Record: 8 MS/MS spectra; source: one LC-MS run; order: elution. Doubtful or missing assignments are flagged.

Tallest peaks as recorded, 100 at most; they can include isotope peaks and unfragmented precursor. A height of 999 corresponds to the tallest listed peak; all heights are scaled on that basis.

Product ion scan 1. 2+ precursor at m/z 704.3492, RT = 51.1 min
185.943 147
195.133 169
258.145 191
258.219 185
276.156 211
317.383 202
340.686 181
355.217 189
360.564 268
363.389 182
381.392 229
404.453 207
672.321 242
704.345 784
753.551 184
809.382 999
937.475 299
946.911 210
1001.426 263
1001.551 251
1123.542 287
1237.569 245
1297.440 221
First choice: VANGEKPYAW(+15.99)EK 35%
Observed mass: 1406.684 Da
Peak assignments: 276.156 y2; 809.382 y6; 937.475 y7; 1123.542 y9; 1237.569 y10; 258.145 y2-18; 704.345 p^2

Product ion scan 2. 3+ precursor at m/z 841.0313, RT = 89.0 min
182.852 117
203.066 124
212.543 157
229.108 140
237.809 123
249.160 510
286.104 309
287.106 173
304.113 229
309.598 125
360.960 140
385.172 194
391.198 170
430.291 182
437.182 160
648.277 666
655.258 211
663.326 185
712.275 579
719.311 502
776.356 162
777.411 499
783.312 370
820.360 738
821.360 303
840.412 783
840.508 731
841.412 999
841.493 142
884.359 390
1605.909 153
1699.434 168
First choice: YLNYHDTQTGDTNLTAGMSM(+15.99)DR picked at isotope +1 80%; else YLNYHDTQTGDTNLTAGM(+15.99)SMDR picked at isotope +1 5%
These differ only in where the modification sits.
Observed mass: 2520.072 Da (M+1 peak)
Peak assignments (top candidate): 437.182 y3; 655.258 y5; 712.275 y6; 783.312 y7; 884.359 y8; 391.198 b3; 648.277 y6-64; 719.311 y7-64; 820.360 y8-64; 249.160 a2; 821.360 y8-64 isotope

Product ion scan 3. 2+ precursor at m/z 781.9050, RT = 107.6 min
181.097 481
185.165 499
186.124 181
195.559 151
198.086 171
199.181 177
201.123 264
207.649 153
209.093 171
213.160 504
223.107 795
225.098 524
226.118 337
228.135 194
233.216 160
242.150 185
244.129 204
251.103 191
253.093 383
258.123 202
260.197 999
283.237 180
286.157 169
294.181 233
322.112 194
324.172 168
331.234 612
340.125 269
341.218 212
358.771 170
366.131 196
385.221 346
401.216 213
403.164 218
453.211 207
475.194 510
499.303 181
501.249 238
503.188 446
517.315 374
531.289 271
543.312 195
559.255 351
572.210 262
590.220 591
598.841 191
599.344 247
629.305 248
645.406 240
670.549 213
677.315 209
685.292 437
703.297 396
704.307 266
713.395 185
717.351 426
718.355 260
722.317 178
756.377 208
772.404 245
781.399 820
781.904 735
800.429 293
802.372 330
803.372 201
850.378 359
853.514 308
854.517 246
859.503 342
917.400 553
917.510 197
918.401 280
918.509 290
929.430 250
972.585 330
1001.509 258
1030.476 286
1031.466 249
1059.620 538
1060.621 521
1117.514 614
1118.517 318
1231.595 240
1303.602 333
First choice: SYDHSLVDKWALK picked at isotope +1 99%
Backbone bonds with an ion: 10 of 12
Observed mass: 1561.795 Da (M+1 peak)
Order not shown by the fragments: S1-Y2, L12-K13
Peak assignments: 260.197 y2; 331.234 y3; 517.315 y4; 645.406 y5; 859.503 y7; 972.585 y8; 1059.620 y9; 598.841 y10^2; 251.103 b2; 366.131 b3; 503.188 b4; 590.220 b5; 802.372 b7; 917.400 b8; 499.303 y4-18; 572.210 b5-18; 685.292 b6-18; 223.107 a2; 475.194 a4; 772.404 p-18^2; 781.399 p^2; 322.112 internal DHS-18; 340.125 internal DHS; 453.211 internal DHSL; 501.249 internal DKWA; 599.344 y10^2 isotope; 781.904 p^2 isotope; 803.372 b7 isotope; 918.401 b8 isotope; 1060.621 y9 isotope

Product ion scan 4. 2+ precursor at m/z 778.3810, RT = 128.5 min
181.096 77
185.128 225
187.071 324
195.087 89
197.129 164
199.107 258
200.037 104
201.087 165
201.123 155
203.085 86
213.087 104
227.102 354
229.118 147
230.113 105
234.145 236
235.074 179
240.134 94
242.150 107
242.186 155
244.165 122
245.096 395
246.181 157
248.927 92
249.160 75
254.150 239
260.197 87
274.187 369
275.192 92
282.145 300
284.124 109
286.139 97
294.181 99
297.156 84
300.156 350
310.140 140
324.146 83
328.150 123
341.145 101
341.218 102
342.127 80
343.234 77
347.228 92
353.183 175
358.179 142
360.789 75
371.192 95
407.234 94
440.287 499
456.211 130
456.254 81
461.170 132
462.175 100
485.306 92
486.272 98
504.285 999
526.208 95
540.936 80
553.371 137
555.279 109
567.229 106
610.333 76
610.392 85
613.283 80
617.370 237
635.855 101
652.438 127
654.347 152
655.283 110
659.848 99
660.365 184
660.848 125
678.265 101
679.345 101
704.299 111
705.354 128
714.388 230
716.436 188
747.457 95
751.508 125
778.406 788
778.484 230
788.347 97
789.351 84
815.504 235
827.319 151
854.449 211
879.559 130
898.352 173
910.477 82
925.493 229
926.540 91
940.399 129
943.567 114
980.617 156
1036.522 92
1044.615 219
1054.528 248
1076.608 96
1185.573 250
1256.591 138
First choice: EGIAMEAGHWDLVK 99%
Backbone bonds with an ion: 8 of 13
Observed mass: 1554.747 Da
Order not shown by the fragments: E1-G2, G8-H9, W10-L12, V13-K14
Peak assignments: 246.181 y2; 660.365 y5; 854.449 y7; 925.493 y8; 1054.528 y9; 1185.573 y10; 1256.591 y11; 187.071 b2; 300.156 b3; 371.192 b4; 1036.522 y9-18; 705.354 y13-17^2; 282.145 b3-18; 353.183 b4-18

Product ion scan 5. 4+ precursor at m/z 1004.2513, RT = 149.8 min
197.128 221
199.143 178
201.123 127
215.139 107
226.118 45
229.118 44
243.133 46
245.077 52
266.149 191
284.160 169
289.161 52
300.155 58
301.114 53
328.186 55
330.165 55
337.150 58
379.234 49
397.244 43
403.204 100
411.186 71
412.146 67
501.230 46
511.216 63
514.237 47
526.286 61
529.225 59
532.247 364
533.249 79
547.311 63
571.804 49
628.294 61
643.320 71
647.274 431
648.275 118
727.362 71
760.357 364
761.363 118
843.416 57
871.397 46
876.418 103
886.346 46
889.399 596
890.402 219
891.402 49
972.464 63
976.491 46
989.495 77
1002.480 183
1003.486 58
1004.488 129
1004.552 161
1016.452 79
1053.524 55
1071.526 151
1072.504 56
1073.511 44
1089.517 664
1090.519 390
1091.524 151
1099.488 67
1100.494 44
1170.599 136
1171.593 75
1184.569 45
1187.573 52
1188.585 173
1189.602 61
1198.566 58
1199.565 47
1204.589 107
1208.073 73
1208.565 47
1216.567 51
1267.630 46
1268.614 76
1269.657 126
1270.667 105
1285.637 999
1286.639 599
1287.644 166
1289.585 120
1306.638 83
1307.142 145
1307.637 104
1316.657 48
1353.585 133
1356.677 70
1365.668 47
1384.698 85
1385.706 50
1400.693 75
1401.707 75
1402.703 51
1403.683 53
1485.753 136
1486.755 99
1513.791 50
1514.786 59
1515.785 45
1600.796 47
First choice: VVEN(+0.98)GQVTDKVVMLSAEDEENKITVPVSIELDENNR 70%; else VVENGQ(+0.98)VTDKVVMLSAEDEENKITVPVSIELDENNR 25%
These differ only in where the modification sits.
Observed mass: 4012.976 Da
Peak assignments (top candidate): 289.161 y2; 403.204 y3; 532.247 y4; 647.274 y5; 760.357 y6; 889.399 y7; 1002.480 y8; 1089.517 y9; 1188.585 y10; 1285.637 y11; 643.320 y11^2; 1384.698 y12; 1485.753 y13; 199.143 b2; 328.186 b3; 628.294 b6; 727.362 b7; 1071.526 b10; 1170.599 b11; 1269.657 b12; 1513.791 b14; 1204.589 b33^3; 514.237 y4-18; 871.397 y7-18; 1267.630 y11-18; 1268.614 y11-17; 1053.524 b10-18; 1306.638 b24-18^2; 1356.677 b25-17^2; 197.128 internal VP; 201.123 internal VT; 215.139 internal IT; 229.118 internal VE; 243.133 internal IE; 245.077 internal EN(+0.98); 266.149 internal PVS-18; 284.160 internal PVS; 301.114 internal N(+0.98)GQ; 330.165 internal SIE; 397.244 internal TVPV; 501.230 internal EENK; 526.286 internal PVSIE; 533.249 y4 isotope; 648.275 y5 isotope; 761.363 y6 isotope; 890.402 y7 isotope; 891.402 y7 2nd isotope; 1003.486 y8 isotope; 1090.519 y9 isotope; 1091.524 y9 2nd isotope; 1171.593 b11 isotope; 1270.667 b12 isotope; 1286.639 y11 isotope; 1287.644 y11 2nd isotope; 1307.142 b24-18^2 isotope; 1307.637 b24-18^2 2nd isotope; 1385.706 y12 isotope; 1486.755 y13 isotope; 1514.786 b14 isotope; 1515.785 b14 2nd isotope

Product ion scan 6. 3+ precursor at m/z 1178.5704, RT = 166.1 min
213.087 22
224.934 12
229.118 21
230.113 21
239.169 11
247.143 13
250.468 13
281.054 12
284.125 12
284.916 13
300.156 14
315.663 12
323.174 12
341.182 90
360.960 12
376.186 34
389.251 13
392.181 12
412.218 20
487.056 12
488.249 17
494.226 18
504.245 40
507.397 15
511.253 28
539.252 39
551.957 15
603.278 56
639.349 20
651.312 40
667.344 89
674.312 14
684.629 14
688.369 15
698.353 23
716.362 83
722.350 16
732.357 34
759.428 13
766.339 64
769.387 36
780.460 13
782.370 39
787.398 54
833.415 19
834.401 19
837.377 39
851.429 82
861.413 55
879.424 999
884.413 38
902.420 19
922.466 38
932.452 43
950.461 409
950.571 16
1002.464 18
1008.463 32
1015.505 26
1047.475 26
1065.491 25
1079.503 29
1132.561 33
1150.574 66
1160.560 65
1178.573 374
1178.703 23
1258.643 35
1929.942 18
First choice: DPKDFADRFM(+15.99)YEYSIN(+0.98)YGQAPLTLLVGYTK picked at isotope +1 30%; else DPKDFADRFM(+15.99)YEYSINYGQ(+0.98)APLTLLVGYTK picked at isotope +1 10%; else ALAAGADSVMMGSVFAGTDESPGETILYEGRRFK 5%
Observed mass: 3532.689 Da (M+1 peak)
Peak assignments (top candidate): 213.087 b2; 341.182 b3; 603.278 b5; 674.312 b6; 323.174 b3-18

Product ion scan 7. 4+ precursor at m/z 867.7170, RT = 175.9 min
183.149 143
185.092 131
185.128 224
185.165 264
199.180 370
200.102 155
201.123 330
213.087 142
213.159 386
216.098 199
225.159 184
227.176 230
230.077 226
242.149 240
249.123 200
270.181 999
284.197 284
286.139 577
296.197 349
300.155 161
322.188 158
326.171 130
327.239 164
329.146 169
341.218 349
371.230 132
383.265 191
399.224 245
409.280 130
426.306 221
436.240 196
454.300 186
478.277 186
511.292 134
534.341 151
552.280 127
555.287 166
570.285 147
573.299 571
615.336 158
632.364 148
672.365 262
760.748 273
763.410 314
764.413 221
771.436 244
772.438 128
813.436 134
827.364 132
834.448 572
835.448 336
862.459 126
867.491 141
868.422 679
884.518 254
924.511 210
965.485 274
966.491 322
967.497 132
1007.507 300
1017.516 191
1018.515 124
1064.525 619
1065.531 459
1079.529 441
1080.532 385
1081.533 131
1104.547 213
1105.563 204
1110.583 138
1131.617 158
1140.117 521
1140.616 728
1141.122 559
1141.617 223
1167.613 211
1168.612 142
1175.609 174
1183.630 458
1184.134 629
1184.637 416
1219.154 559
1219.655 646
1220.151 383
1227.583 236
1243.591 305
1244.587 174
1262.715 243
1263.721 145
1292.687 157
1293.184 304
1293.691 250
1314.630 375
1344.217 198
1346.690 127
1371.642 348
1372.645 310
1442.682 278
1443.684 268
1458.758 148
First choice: GIVLAVDNTFASPYFQRPLDLGAHIVVHSTTK picked at isotope +1 85%; else GIVLAVDN(+0.98)TFASPYFQRPLDLGAHIVVHSTTK 5%
Deamidation and a 13C precursor both add about 1 Da.
Backbone bonds with an ion: 14 of 31
Observed mass: 3466.839 Da (M+1 peak)
Order not shown by the fragments: G1-V3, V6-T9, P13-D20, L21-A23, S29-K32
Peak assignments (top candidate): 436.240 y4; 573.299 y5; 672.365 y6; 771.436 y7; 884.518 y8; 511.292 y9^2; 1262.715 y12; 1140.117 y20^2; 1183.630 y21^2; 1219.154 y22^2; 1292.687 y23^2; 270.181 b3; 383.265 b4; 454.300 b5; 555.287 y5-18; 1131.617 y11-18; 426.306 a5; 242.149 internal LGA; 284.197 internal VLA; 286.139 internal AVD; 322.188 internal AHI; 326.171 internal PLD; 329.146 internal VDN; 399.224 internal LAVD; 772.438 y7 isotope; 1140.616 y20^2 isotope; 1141.122 y20^2 2nd isotope; 1141.617 y20^2 3rd isotope; 1184.134 y21^2 isotope; 1184.637 y21^2 2nd isotope; 1219.655 y22^2 isotope; 1220.151 y22^2 2nd isotope; 1263.721 y12 isotope; 1293.184 y23^2 isotope; 1293.691 y23^2 2nd isotope

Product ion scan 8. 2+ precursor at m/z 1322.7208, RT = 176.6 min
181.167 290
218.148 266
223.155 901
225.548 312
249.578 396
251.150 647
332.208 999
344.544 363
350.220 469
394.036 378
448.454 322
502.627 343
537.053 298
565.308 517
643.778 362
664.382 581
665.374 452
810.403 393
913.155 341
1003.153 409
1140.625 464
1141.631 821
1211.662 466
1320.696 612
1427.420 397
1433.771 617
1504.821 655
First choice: HIVSQVAGDADILLAPDIEAGNILAK picked at isotope +1 90%
Backbone bonds with an ion: 7 of 25
Observed mass: 2643.427 Da (M+1 peak)
Order not shown by the fragments: H1-I2, S4-Q5, A7-L14, P16-L24, A25-K26
Peak assignments: 218.148 y2; 1140.625 y11; 1211.662 y12; 251.150 b2; 350.220 b3; 565.308 b5; 664.382 b6; 332.208 b3-18; 223.155 a2; 1141.631 y11 isotope

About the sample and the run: organism=Chlorobaculum tepidum TLS. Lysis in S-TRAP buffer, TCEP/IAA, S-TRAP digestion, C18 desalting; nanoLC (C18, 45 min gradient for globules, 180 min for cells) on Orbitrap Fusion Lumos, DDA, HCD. Sample conditions: material: whole cell lysate; time: 20 hours post incubation. The proteins underwent trypsin digestion. Fragmentation = HCD.